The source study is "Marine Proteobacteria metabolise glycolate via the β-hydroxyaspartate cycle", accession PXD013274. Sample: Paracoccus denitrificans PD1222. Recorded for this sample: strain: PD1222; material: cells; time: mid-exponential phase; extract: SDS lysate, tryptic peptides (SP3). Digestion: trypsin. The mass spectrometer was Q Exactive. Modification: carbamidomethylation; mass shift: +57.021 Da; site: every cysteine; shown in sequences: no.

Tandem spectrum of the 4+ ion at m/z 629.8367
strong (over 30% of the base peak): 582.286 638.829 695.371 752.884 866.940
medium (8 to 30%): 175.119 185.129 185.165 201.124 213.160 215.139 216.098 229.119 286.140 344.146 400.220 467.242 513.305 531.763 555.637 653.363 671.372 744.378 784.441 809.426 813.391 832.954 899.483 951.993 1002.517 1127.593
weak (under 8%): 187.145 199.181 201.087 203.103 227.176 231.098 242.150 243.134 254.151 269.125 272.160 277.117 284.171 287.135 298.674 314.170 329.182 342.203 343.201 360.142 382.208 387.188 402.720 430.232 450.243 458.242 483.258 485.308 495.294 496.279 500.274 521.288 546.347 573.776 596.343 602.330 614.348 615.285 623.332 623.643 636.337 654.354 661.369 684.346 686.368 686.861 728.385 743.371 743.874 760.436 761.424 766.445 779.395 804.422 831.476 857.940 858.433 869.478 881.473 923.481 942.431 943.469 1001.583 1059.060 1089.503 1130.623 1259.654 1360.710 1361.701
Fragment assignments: 175.12 [y1] | 185.13 [b2] | 187.15 [internal-LT-CO] | 199.18 [internal-IL-CO] | 201.12 [internal-LD-CO] | 203.10 [internal-TE-CO] | 215.14 [internal-LT] | 216.10 [internal-SQ] | 227.18 [internal-IL] | 229.12 [internal-LD] | 231.10 [internal-TE] | 242.15 [internal-QL] | 254.15 [b3-H2O] | 269.13 [internal-ASQ-H2O] | 272.16 [b3] | 286.14 [internal-GLD] | 287.14 [internal-ASQ] | 329.18 [internal-SQL] | 342.20 [internal-LDI] | 344.15 [internal-DID] | 360.14 [internal-TEE] | 382.21 [b4-H2O] | 387.19 [internal-TGLD] | 400.22 [b4] | 402.72 [y6 2+] | 430.23 [internal-SQLT] | 467.24 [y7 2+] | 485.31 [a5] | 495.29 [b5-H2O] | 496.28 [b5-NH3] | 513.31 [b5] | 531.76 [y8 2+] | 546.35 [y4] | 573.78 [y9-NH3 2+] | 582.29 [y9 2+] | 596.34 [b6-H2O] | 614.35 [b6] | 638.83 [y10 2+] | 653.36 [b7-H2O] | 671.37 [b7] | 686.37 [y11-H2O 2+] | 686.86 [y11-NH3 2+] | 695.37 [y11 2+] | 743.87 [y12-H2O 2+] | 744.38 [y12-NH3 2+] | 752.88 [y12 2+] | 766.45 [b8-H2O] | 809.43 [y13 2+] | 857.94 [y14-H2O 2+] | 858.43 [y14-NH3 2+] | 866.94 [y14 2+] | 881.47 [b9-H2O] | 899.48 [b9] | 923.48 [y15 2+] | 951.99 [y16 2+] | 1002.52 [y17 2+] | 1059.06 [y18 2+] | 1127.59 [b11]
Sequence: LASQLTGLDIDILTEEEESKRR
Confidence: very high
Molecular formula: C106H182N30O40; Precursor error: +1.9 ppm; Share of listed intensity explained: 78%; Backbone bonds with an ion: 17 of 21; Protein's organism: Paracoccus denitrificans; Neutral mass: 2515.318 Da